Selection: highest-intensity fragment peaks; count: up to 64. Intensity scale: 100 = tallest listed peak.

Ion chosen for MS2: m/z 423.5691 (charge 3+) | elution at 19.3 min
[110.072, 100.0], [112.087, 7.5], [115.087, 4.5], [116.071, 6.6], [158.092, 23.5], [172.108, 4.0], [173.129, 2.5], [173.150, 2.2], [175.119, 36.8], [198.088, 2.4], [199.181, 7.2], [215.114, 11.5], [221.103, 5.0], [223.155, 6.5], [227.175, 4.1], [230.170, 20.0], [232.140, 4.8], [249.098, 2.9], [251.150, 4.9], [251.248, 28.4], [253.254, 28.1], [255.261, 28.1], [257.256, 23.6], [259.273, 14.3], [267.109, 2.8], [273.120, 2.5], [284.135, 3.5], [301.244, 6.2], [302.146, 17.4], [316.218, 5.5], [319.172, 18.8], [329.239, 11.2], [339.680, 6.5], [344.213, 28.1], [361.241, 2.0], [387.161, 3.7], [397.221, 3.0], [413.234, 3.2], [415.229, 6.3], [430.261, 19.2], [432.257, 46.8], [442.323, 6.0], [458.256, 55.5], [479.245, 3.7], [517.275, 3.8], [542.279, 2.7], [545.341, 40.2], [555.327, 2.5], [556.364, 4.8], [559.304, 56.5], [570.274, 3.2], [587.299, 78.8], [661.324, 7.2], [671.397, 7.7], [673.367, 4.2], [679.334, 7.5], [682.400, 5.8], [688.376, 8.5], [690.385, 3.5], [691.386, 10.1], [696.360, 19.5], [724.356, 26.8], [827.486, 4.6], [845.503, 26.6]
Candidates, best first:
  (tmt)-NNEHLLSGR: very strong, 99%
Calculated monoisotopic mass: 1267.6836 Da
Error: +1.5 ppm
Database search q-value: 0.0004
Protein match: Defensin-2 (P81930)
Protein positions: 26-34
Protein's organism: Pisum sativum
Precursor neutral mass: 1267.685 Da
Stretches of unproven order: none
Ion assignments: 175.119 y1 +R, 232.140 y2 +G, 319.172 y3 +S, 432.257 y4 +L, 545.341 y5 +L, 682.400 y6 +H, 344.213 b1 +(tmt)-N, 458.256 b2 +N, 587.299 b3 +E, 724.356 b4 +H, 158.092 y1-NH3, 215.114 y2-NH3, 302.146 y3-NH3, 415.229 y4-NH3, 397.221 y7-H2O^2, 570.274 b3-NH3, 316.218 a1, 430.261 a2, 559.304 a3, 696.360 a4, 199.181 internal-LL-CO, 223.155 internal-HL-CO, 227.175 internal-LL, 249.098 internal-EH-H2O, 251.150 internal-HL, 267.109 internal-EH, 110.072 Imm-H, 112.087 Imm-R-NH3, 230.170 cleaved tag

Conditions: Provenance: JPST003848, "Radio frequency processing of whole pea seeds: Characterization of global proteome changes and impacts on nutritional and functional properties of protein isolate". organism=Lathyrus oleraceus subsp. oleraceus. Sample details: material: seed protein isolate. Digestion of the proteins employed trypsin. Data were collected on Q Exactive.